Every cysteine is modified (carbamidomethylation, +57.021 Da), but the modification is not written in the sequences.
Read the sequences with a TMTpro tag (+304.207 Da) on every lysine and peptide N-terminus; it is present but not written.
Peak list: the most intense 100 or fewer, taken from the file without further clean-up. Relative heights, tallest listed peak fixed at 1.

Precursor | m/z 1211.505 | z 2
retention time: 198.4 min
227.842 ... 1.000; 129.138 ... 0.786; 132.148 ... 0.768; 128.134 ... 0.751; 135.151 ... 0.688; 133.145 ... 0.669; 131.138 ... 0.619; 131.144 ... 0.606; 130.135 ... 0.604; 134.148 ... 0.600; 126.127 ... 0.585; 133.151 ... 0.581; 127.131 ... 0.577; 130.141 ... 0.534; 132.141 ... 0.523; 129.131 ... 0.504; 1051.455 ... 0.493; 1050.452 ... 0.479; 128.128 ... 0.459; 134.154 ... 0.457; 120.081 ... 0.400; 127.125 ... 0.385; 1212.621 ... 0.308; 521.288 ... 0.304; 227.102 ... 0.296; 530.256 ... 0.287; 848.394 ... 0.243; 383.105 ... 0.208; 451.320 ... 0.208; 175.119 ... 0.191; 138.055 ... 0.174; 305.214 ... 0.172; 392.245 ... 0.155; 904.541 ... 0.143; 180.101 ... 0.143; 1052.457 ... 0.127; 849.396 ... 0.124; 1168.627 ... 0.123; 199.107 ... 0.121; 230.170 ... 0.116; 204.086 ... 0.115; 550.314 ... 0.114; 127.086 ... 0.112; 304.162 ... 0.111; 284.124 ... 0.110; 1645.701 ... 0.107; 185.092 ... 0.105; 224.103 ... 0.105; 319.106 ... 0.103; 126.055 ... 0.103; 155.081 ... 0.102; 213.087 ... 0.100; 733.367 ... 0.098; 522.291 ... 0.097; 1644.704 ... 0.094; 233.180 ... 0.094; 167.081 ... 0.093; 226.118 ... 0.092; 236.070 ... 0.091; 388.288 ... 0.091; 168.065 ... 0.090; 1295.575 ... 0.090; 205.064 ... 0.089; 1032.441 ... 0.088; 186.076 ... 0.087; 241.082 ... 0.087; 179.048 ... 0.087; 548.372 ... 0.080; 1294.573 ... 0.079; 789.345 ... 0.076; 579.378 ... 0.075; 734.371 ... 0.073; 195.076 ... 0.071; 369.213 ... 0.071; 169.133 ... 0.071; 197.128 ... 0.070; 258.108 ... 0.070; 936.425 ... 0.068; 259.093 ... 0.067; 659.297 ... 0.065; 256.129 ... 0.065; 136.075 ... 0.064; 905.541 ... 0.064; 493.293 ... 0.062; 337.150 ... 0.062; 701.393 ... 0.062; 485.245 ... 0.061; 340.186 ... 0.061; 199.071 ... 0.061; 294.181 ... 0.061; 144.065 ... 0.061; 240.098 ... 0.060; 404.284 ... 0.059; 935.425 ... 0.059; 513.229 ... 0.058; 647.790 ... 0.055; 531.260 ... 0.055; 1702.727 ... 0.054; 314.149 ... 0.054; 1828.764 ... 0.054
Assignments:
ion	m/z
y1 +C	179.048
y2 +G	236.070
y3 +M[Oxidation]	383.105
b1 +S	392.245
b2 +E	521.288
b4 +PD	733.367
b5 +D	848.394
b6 +S	935.425
b7 +D	1050.452
b9 +PF	1294.573
y3-CH4SO	319.106
b7-H2O	1032.441
a2	493.293
internal-GPE	284.124
internal-PEI	340.186
imm(F)	120.081
tag ion	305.214
reporter ion	126.127
reporter ion	127.125
reporter ion	127.131
reporter ion	128.128
reporter ion	128.134
reporter ion	129.131
reporter ion	129.138
reporter ion	130.135
reporter ion	130.141
reporter ion	131.138
reporter ion	131.144
reporter ion	132.141
reporter ion	132.148
reporter ion	133.145
reporter ion	133.151
reporter ion	134.148
reporter ion	134.154
reporter ion	135.151
b2 13C	522.291
b4 13C	734.371
b5 13C	849.396
b6 13C	936.425
b7 13C	1051.455
b7 13C2	1052.457
b9 13C	1295.575
Likeliest peptide: SEPDDSDPFSFDGPEIM[Oxidation]GC (0.99)
Modifications: oxidation on M17
Molecular formula: C96[13C]7H149N21[15N]2O40S2
Calculated mass: 2420.9949 Da
Bonds covered: 10 of 18
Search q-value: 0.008
Specificity: one end was not made by the enzyme

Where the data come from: Material from Homo sapiens was analysed. Recorded for this sample: method: TMTpro 18-plex, Orbitrap HCD MS2. The enzyme used for digestion was trypsin. Note that fragmentation was by HCD.